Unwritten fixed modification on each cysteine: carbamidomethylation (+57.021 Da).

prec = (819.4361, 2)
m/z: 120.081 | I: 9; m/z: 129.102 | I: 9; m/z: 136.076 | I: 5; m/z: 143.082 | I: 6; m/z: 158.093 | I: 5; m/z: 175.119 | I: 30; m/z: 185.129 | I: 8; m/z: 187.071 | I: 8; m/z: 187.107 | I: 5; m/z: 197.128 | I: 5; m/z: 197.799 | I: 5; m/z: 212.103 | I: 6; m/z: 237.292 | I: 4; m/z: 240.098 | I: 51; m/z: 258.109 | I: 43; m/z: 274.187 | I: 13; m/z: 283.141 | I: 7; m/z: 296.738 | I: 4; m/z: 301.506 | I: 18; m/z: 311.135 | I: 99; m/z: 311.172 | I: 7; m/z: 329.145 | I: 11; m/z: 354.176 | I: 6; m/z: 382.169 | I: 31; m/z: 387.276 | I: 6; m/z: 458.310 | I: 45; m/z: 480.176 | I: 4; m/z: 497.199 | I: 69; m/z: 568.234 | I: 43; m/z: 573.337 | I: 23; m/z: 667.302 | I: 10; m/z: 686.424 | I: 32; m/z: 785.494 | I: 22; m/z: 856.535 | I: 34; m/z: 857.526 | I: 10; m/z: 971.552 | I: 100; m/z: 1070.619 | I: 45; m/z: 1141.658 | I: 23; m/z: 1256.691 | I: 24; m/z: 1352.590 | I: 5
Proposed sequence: (pyro)-QQAADAVDAVLDAIVR
Conf.: 90%
Modified residues: cyclisation to pyroglutamate on the N-terminus | Formula: C70H116N20O25 | Monoisotopic mass: 1636.8420 Da | Matched intensity: 91% | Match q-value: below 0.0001 | Organism: Streptomyces peucetius | Precursor neutral mass: 1636.858 Da | Residues whose order the peaks leave open: Q1-Q2
Explained peaks: 175.119 [y1], 274.187 [y2], 387.276 [y3], 458.310 [y4], 573.337 [y5], 686.424 [y6], 785.494 [y7], 856.535 [y8], 971.552 [y9], 1070.619 [y10], 1141.658 [y11], 1256.691 [y12], 240.098 [b2], 311.135 [b3], 382.169 [b4], 497.199 [b5], 568.234 [b6], 667.302 [b7], 158.093 [y1-NH3], 480.176 [b5-NH3], 212.103 [a2], 283.141 [a3], 354.176 [a4], 143.082 [int AA], 185.129 [int AI], 187.071 [int AD], 258.109 [int AAD], 329.145 [int AADA]

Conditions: The sample was obtained from Streptomyces peucetius subsp. caesius. Protease used: trypsin. These are HCD spectra acquired on Q Exactive HF.